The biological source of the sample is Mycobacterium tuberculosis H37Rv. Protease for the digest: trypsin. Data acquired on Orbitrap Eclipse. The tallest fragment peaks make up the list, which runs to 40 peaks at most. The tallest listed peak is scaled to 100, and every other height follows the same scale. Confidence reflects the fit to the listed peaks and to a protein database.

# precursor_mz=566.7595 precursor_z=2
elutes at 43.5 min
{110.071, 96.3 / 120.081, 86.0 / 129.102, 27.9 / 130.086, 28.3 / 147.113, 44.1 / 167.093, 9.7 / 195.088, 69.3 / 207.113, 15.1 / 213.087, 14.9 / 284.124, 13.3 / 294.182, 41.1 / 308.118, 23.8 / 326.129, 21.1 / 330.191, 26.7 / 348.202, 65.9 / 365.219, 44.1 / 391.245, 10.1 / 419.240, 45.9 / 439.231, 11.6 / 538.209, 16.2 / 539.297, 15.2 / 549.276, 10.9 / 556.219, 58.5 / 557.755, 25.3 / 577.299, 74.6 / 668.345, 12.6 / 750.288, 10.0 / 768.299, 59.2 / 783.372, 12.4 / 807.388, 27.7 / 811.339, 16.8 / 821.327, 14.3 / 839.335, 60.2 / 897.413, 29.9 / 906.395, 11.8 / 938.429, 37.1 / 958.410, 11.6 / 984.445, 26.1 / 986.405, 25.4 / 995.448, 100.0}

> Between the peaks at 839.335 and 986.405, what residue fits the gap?
Between the peaks lies a gap of 147.070, matching phenylalanine (F), for which the residue mass is 147.068.

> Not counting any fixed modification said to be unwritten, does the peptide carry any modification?
Modifications to report: none.

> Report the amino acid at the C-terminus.
It is lysine (K).

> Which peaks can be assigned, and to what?
110.071 [imm. H] | 120.081 [imm. F] | 129.102 [y1-H2O] | 130.086 [y1-NH3] | 147.113 [y1] | 167.093 [a2] | 195.088 [b2] | 213.087 [PD internal] | 284.124 [PDA internal] | 294.182 [y2] | 308.118 [b3-H2O] | 326.129 [b3] | 365.219 [y3] | 538.209 [b5-H2O] | 556.219 [b5] | 557.755 [precursor-H2O++] | 577.299 [y5] | 750.288 [b7-H2O] | 768.299 [b7] | 807.388 [y7] | 811.339 [a8] | 821.327 [b8-H2O] | 839.335 [b8] | 938.429 [y8] | 958.410 [a9] | 986.405 [b9] | 995.448 [y9]

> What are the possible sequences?
- HGMTEPDAFK (0.99)